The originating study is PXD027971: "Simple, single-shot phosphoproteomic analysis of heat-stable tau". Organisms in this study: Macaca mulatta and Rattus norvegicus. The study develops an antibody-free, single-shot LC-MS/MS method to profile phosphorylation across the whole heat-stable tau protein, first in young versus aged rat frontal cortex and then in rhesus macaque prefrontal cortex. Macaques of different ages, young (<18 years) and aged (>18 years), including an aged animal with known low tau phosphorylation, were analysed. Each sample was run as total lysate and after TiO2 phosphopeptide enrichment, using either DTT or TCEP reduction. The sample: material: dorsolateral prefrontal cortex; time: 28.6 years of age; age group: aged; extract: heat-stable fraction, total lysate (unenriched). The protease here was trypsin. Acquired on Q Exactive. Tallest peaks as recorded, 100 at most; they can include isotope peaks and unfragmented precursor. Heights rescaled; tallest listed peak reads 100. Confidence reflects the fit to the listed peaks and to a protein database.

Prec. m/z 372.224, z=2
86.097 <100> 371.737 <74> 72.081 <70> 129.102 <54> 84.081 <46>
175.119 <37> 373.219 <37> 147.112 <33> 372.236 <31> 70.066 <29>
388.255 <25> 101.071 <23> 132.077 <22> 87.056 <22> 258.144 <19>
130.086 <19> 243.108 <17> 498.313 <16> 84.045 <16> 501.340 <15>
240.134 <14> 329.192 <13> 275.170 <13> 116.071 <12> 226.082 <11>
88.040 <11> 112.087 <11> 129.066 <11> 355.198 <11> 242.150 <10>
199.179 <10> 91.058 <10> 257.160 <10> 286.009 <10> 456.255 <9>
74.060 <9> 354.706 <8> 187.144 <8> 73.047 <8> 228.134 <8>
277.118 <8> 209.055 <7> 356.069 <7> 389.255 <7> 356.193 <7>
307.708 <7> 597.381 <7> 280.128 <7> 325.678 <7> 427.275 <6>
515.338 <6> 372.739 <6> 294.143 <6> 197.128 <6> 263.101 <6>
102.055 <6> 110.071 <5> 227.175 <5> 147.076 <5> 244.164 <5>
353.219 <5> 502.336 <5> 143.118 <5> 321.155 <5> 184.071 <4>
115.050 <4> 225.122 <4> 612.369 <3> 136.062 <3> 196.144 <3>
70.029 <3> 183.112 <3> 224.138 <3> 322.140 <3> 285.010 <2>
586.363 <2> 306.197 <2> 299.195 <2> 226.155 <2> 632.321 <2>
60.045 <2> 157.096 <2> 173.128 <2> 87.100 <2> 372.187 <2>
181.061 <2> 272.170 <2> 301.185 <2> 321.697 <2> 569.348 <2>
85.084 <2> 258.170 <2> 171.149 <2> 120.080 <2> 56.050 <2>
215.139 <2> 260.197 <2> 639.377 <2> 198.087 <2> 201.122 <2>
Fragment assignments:
147.11	y1
260.20	y2
388.26	y4
501.34	y5
243.11	b2
356.19	b3
129.10	y1-H2O
130.09	y1-NH3
612.37	y6-NH3
226.08	b2-NH3
87.06	a1
242.15	IGA internal
84.05	imm. Q-NH3
84.08	imm. K-NH3
86.10	imm. L/I
101.07	imm. Q
85.08	imm. K-NH3 isotope
87.10	imm. L/I isotope
389.26	y4 isotope
Peptide: NQIGAIK [0.75]